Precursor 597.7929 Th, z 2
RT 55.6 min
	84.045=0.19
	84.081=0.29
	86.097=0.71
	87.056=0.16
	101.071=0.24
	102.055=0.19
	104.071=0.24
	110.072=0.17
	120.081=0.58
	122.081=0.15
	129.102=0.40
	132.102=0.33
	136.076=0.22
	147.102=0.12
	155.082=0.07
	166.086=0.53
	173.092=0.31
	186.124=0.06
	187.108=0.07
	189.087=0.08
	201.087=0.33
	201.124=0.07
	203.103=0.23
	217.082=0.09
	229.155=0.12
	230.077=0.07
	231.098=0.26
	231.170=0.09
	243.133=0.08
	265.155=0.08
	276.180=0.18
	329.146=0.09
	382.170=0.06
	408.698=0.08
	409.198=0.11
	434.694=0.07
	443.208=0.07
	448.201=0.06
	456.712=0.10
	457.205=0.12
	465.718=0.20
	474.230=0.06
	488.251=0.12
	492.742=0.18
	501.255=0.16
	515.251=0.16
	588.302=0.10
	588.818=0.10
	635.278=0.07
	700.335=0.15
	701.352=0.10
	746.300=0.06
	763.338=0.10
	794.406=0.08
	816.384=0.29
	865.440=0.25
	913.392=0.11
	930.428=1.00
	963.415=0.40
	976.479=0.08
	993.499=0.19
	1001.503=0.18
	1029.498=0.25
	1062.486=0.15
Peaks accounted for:
| m/z | ion |
|---|---|
| 930.428 | b8 |
| 86.097 | imm(L/I) |
| 120.081 | imm(F) |
| 166.086 | y1 |
| 816.384 | b7 |
| 231.098 | b2 |
| 1029.498 | b9 |
| 203.103 | a2 |
| 465.718 | b8 2+ |
| 84.045 | imm(E-H2O) |
| 102.055 | imm(E) |
| 1001.503 | a9 |
| 87.056 | imm(N) |
| 515.251 | b9 2+ |
| 457.205 | b4-NH3 |
| 456.712 | b8-H2O 2+ |
| 701.352 | b6 |
| 329.146 | int. DNV |
| 217.082 | int. ES |
| 189.087 | int. ES-CO |
| 265.155 | y2 |
| 408.698 | b7 2+ |
| 230.077 | int. ND |
| 474.230 | b4 |
Ranking: {"TESRLNDNVF": "very high"}
PTMs: none
Elemental formula: C50H79N15O19
Calculated mass: 1193.5677 Da
Precursor error: +3.0 ppm
Matched intensity: 49%
Bond coverage: 6 of 9
Protein: Spindle and kinetochore-associated protein 3 (SKA3, Q8IX90)
Species: Homo sapiens
Precursor neutral mass: 1193.571 Da

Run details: Sample source (organism): Homo sapiens. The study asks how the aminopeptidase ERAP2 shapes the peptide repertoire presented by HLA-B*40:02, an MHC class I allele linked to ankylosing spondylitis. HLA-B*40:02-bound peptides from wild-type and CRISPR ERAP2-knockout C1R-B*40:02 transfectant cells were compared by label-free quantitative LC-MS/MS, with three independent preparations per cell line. The sample: strain: HMy2.C1R transfected with HLA-B*40:02; material: B lymphoblastoid cells; extract: HLA class I-bound peptides (W6/32 immunoaffinity, acid elution). Sample preparation did not include digestion with a protease. Instrument = Q Exactive; fragmentation = HCD.